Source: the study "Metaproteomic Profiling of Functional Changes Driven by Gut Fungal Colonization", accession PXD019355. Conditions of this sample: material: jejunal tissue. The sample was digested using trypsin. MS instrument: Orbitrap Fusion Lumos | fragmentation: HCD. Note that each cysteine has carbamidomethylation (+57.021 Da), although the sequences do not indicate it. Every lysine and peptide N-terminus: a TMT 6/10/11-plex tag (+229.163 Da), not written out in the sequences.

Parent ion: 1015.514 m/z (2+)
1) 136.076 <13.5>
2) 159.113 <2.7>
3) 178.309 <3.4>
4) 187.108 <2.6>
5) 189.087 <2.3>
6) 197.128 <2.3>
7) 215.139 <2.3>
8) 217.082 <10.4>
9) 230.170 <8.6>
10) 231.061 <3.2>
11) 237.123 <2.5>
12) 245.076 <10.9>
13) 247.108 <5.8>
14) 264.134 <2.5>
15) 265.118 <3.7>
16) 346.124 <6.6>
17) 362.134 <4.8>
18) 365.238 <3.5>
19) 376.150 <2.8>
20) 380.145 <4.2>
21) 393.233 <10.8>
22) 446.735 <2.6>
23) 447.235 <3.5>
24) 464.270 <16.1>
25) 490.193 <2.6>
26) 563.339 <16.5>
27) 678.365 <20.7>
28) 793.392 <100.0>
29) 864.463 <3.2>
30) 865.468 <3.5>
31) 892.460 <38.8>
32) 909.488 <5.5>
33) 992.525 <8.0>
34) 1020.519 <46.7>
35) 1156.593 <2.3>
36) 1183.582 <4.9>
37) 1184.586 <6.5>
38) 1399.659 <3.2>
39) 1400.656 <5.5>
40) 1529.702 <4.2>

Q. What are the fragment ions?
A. 393.233 = b1, 464.270 = b2, 563.339 = b3, 678.365 = b4, 793.392 = b5, 892.460 = b6, 1020.519 = b7, 1183.582 = b8, 1399.659 = b10, 365.238 = a1, 864.463 = a6, 992.525 = a7, 159.113 = int. SV-CO, 187.108 = int. SV, 189.087 = int. TD-CO, 217.082 = int. TD, 231.061 = int. DD, 237.123 = int. YT-CO, 245.076 = int. DE, 247.108 = int. YT-H2O, 265.118 = int. YT, 346.124 = int. TDE, 362.134 = int. YTD-H2O, 380.145 = int. YTD, 136.076 = Y immonium, 230.170 = intact tag, 865.468 = a6 isotope, 1184.586 = b8 isotope, 1400.656 = b10 isotope

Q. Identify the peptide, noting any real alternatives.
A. YAVDDVQYTDEIASVL, almost certain

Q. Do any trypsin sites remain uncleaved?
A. Zero.

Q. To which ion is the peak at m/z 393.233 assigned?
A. m/z 393.233 is b1: the first residue (Y), charge 1+.

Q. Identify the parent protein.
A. Xaa-Pro dipeptidase (Pepd, Q11136), residues 121 to 136.